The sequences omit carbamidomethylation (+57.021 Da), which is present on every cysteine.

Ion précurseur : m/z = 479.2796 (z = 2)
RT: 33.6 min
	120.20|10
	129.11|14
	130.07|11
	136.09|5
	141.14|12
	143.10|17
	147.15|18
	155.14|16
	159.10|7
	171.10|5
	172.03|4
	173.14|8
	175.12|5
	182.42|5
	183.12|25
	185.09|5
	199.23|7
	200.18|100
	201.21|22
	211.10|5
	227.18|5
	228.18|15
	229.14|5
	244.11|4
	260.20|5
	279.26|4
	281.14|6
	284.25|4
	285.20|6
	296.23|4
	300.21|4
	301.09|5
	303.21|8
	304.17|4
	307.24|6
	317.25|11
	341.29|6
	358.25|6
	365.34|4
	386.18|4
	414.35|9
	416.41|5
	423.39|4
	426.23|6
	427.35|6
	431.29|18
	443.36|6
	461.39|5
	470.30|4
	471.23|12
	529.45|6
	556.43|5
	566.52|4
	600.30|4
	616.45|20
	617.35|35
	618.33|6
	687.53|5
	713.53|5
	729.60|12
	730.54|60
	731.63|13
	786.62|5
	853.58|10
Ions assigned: 147.15 (y1 +K); 260.20 (y2 +I); 317.25 (y3 +G); 431.29 (y4 +N); 617.35 (y5 +W); 730.54 (y6 +L); 228.18 (b2 +NI); 341.29 (b3 +L); 129.11 (y1-H2O); 300.21 (y3-NH3); 414.35 (y4-NH3); 600.30 (y5-NH3); 211.10 (b2-NH3); 200.18 (a2); 159.10 (immonium W); 618.33 (y5 M+1); 731.63 (y6 M+1)
Candidate peptides:
- NILWNGIK - 0.99
Error: +0.3 ppm; Explained intensity: 48%; Protein: Cysteine desulfurase IscS (iscS, P57657); Order taken from the database: N1-I2

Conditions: Organism(s): Buchnera aphidicola str. APS (Acyrthosiphon pisum). Recorded for this sample: strain: APS (symbiont of Acyrthosiphon pisum); material: Buchnera cells isolated from pea aphids; host: Acyrthosiphon pisum line LSR1, 4th instar. The peptides come from proteins digested with trypsin. Instrument | Orbitrap Fusion. Fragment tolerance: 0.5 m/z.